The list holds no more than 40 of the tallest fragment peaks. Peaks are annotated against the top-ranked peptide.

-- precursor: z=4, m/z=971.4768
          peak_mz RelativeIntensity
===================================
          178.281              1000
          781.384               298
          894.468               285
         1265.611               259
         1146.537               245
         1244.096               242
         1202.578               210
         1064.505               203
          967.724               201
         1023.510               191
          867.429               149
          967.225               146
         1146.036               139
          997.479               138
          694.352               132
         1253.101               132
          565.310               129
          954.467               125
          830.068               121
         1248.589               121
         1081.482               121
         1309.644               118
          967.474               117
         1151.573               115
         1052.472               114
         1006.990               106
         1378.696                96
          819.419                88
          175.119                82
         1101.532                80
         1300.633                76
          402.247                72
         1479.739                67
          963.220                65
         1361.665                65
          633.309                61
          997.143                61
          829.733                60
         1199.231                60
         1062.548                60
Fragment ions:
* 781.38 = y6+
* 894.47 = y7+
* 1265.61 = y10+
* 1146.54 = b20++ M+1
* 1244.10 = b22-H2O++
* 1202.58 = b21++
* 1064.51 = b19++
* 967.72 = prec-NH3++++ M+2
* 1023.51 = y8+
* 967.23 = prec-NH3++++
* 1146.04 = b20++
* 997.48 = b26+++ M+1
* 694.35 = y5+
* 1253.10 = b22++
* 565.31 = y4+
* 1248.59 = y10-NH3+
* 1309.64 = b23++
* 967.47 = prec-NH3++++ M+1
* 1151.57 = y9+
* 1006.99 = b18++
* 1378.70 = y11+
* 819.42 = b15++
* 175.12 = y1+
* 1300.63 = b23-H2O++
* 402.25 = y3+
* 1479.74 = y12+
* 1361.67 = y11-NH3+
* 633.31 = y10++
* 997.14 = b26+++
* 1199.23 = b31+++
Possible sequences:
* VIVHVIDM(ox)SGLEGRDPYDDYLTINQELSEYNLR: 0.99
Molecular formula: C170H264N44O58S
Calculated monoisotopic mass: 3881.8782 Da
Mass error: -0.0 ppm
Share of listed intensity explained: 69%
Bonds covered: 16 of 32
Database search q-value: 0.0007
Organism: Bacillus subtilis

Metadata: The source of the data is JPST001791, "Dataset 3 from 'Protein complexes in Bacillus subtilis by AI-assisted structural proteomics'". Sample organism: Bacillus subtilis subsp. subtilis str. 168. The sample: strain: 168; material: cells, soluble proteome; treatment: in-cell crosslinking with DSSO; extract: crosslinked peptides enriched by cation exchange and size exclusion chromatography. The digest was prepared with trypsin. Instrument used: Orbitrap Fusion Lumos.